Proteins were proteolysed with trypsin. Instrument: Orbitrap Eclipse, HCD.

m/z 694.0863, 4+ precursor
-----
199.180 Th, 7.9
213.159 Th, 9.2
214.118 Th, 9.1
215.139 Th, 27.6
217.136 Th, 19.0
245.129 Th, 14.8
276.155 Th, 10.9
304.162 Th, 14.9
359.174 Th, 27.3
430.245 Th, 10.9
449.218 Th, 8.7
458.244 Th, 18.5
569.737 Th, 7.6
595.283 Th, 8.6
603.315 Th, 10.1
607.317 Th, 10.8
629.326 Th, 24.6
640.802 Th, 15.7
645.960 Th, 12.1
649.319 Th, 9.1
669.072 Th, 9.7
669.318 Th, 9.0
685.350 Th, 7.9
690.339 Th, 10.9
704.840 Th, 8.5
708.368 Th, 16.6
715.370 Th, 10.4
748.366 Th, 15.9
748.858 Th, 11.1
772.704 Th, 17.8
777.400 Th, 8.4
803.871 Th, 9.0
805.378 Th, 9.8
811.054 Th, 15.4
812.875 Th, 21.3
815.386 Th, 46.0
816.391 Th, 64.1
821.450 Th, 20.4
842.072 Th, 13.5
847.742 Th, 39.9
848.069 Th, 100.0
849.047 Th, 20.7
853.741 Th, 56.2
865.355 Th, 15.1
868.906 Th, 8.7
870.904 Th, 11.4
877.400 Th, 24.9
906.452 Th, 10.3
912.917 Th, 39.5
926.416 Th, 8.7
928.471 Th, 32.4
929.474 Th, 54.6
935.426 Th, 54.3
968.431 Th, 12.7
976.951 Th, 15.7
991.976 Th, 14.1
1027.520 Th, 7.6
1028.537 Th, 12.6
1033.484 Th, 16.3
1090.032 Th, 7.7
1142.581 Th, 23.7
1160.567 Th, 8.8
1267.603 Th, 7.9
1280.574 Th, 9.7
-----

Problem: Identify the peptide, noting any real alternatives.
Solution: TIQDHLLQAEESKDQMEKEMLEK [99%]

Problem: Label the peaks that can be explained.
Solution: 853.74 = y21^3+ | 912.92 = y15^2+ | 215.14 = b2 | 877.40 = y14^2+ | 812.88 = y13^2+ | 821.45 = b7 | 772.70 = y19^3+ | 708.37 = b6 | 1033.48 = y17^2+ | 748.37 = y12^2+ | 640.80 = y10^2+ | 976.95 = y16^2+ | 811.05 = y20^3+ | 968.43 = y16-NH3^2+ | 276.16 = y2 | 906.45 = y7 | 1280.57 = y10 | 649.32 = y5 | 803.87 = y13-H2O^2+ | 595.28 = b5 | 704.84 = y11^2+ | 1090.03 = y18^2+
Probable co-eluting peptide: IMNVIGEPIDER, 2+, precursor 693.35. Ions: 245.13 = b2 | 304.16 = y2 | 359.17 = b3 | 458.24 = b4 | 629.33 = y5 | 815.39 = y7 | 928.47 = y8